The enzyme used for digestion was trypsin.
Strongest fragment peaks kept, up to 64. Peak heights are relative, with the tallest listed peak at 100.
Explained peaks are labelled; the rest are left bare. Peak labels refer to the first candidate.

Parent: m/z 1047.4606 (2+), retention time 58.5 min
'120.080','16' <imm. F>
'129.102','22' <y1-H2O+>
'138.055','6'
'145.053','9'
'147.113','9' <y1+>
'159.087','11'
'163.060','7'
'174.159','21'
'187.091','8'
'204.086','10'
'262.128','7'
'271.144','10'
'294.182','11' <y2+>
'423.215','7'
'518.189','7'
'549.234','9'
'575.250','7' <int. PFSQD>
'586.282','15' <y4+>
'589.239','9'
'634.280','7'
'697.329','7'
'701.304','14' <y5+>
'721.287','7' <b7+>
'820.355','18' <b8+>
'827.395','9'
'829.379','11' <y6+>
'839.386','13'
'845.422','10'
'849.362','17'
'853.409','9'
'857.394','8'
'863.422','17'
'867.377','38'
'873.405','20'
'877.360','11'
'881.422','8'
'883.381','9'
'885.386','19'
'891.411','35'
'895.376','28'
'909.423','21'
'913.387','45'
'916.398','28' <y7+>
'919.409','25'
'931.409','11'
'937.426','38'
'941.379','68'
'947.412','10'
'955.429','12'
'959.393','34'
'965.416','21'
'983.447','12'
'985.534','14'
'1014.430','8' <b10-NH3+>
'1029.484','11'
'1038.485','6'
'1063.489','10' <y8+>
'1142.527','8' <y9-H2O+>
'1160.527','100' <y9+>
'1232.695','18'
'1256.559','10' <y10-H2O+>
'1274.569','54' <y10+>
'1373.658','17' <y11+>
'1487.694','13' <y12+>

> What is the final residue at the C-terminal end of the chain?
Residue: lysine (K).

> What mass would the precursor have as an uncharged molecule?
2092.907 Da, the result of (m/z minus 1.00728) times 2.

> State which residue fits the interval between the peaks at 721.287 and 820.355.
Delta = 99.068; match: valine (V) (residue mass 99.068).

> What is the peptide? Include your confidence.
DADGTFNVNPFSQDYEFK [very high]

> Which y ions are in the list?
y1, y2, y4, y5, y6, y7, y8, y9, y10, y11 and y12.

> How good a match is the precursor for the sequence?
Since the calculated m/z is 1047.4580, the error works out to +2.5 ppm.

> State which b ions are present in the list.
b7 and b8.

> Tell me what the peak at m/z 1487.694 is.
m/z 1487.694 is labelled y12+, which refers to the last 12 residues (NVNPFSQDYEFK), charge 1+.